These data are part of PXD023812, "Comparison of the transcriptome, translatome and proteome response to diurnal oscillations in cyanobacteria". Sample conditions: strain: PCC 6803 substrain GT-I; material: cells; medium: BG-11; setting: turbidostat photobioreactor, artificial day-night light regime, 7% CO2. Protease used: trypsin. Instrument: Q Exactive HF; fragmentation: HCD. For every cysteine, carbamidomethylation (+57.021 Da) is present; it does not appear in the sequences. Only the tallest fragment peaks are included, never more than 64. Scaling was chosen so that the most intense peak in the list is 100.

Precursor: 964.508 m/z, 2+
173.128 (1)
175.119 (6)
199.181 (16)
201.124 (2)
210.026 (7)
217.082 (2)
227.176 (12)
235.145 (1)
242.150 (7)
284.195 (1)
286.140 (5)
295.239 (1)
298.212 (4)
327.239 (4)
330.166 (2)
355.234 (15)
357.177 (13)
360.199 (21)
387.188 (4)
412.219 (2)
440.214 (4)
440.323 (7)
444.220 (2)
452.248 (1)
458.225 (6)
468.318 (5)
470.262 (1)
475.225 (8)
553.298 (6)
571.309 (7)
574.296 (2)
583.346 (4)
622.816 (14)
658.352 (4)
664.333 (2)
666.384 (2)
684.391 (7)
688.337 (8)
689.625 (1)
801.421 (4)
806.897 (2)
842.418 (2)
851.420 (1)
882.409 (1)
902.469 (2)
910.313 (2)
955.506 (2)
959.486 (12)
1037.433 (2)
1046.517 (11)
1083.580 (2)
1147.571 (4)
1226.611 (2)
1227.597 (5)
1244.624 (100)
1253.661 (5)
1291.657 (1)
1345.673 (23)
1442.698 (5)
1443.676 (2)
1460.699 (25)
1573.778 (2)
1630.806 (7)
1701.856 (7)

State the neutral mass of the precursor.
The calculation (m/z − 1.00728) × 2 returns 1927.001 Da.

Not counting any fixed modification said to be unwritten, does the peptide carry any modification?
No, there is none to report.

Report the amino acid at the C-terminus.
R = arginine.

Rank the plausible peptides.
LIAGLDTPTSGTINVDGQR 99%

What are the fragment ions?
y1 at 175.119, a2 at 199.181, int DT at 217.082, b2 at 227.176, int IAG at 242.150, int GLD at 286.140, b3 at 298.212, a4 at 327.239, int LDT at 330.166, b4 at 355.234, int AGLD at 357.177, y3 at 360.199, int GLDT at 387.188, a5 at 440.323, b5 at 468.318, y4 at 475.225, y5 at 574.296, b6 at 583.346, y12++ at 622.816, y13-H2O++ at 664.333, b7-H2O at 666.384, b7 at 684.391, y6 at 688.337, y7 at 801.421, y16-H2O++ at 806.897, y17-H2O++ at 842.418, y17++ at 851.420, y8 at 902.469, precursor-H2O++ at 955.506, y9 at 959.486, y10 at 1046.517, y11 at 1147.571, y12-H2O at 1226.611, y12-NH3 at 1227.597, y12 at 1244.624, y13 at 1345.673, y14-H2O at 1442.698, y14-NH3 at 1443.676, y14 at 1460.699, y15 at 1573.778, y16 at 1630.806

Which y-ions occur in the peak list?
y1, y3, y4, y5, y6, y7, y8, y9, y10, y11, y12, y13, y14, y15, y16 and y17.

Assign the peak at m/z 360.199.
The ion y3 gives the peak at m/z 360.199; it corresponds to the last 3 residues (GQR), charge 1+.